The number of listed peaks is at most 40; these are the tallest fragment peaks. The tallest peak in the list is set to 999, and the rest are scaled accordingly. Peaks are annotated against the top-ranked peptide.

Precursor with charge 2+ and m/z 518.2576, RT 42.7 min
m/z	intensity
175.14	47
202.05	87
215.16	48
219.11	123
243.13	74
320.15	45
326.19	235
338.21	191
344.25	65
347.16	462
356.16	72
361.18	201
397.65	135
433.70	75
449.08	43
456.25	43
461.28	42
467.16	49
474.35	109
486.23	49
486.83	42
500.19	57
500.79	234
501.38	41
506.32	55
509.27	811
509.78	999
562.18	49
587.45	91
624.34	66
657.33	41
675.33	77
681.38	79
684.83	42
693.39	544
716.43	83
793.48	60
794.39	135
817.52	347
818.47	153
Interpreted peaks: {"y(1)+": 175.14, "y(3)+": 361.18, "y(4)+": 474.35, "y(5)+": 587.45, "y(6)+": 716.43, "y(7)+": 817.52, "b(2)+": 219.11, "b(3)+": 320.15, "b(4)+": 449.08, "b(5)+": 562.18, "b(6)+": 675.33, "y(3)-NH3+": 344.25, "y(4)-H2O+": 456.25, "b(2)-NH3+": 202.05, "b(6)-H2O+": 657.33, "precursor-H2O++": 509.27, "y(7)+ M+1": 818.47}
Call: AM(ox)TELLGER [0.99]
Molecular formula: C42H74N12O16S
Calculated monoisotopic mass: 1034.5066 Da
Intensity explained: 39%
Measured neutral mass: 1034.501 Da
Order taken from the database: A1-M2, G7-E8

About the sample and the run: This sample is of Prymnesium parvum origin. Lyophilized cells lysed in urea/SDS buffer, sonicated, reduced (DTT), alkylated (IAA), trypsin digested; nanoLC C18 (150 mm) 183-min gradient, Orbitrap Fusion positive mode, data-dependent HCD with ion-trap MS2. Sample details: strain: 12B1; material: lyophilized cell pellet; extract: tryptic peptides (urea/SDS lysate). The protease here was trypsin. Data were collected with CID fragmentation on Orbitrap Fusion. The fragment scans are low resolution (about ±0.5 m/z).